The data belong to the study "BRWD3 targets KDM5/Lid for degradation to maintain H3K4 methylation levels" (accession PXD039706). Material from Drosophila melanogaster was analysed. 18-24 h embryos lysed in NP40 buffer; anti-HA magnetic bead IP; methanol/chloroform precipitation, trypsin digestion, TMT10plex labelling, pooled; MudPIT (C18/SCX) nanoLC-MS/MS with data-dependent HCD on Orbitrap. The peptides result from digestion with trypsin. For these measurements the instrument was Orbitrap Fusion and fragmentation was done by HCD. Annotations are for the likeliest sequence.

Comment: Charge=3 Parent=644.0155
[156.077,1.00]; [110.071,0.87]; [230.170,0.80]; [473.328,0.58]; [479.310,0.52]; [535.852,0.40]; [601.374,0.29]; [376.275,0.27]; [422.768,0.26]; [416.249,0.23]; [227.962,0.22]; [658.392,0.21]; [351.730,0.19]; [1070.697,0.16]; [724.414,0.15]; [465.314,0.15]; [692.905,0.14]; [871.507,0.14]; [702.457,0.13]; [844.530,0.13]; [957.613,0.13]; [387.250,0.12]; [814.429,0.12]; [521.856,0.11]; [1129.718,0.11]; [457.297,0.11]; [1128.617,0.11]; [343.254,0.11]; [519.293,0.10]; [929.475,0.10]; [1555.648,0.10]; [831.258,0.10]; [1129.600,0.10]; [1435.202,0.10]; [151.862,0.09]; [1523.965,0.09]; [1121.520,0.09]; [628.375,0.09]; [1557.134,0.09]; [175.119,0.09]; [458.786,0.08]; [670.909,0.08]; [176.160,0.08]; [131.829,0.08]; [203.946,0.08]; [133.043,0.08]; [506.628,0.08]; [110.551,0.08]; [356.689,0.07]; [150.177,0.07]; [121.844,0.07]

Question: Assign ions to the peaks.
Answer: y1 (156.077), b2 (702.457), b2^2+ (351.730), b3^2+ (387.250), b4 (844.530), b4^2+ (422.768), b5 (957.613), b5^2+ (479.310), b6 (1070.697), b6^2+ (535.852), b7^2+ (601.374), b8^2+ (658.392), immonium H (110.071), immonium C(cam) (133.043), tag ion (230.170)

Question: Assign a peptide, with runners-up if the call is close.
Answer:
* (+229.16)-K(+229.16)DAALIMNC(+57.02)EGLH | 99%

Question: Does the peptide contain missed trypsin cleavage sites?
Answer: 1 left uncut: after K1.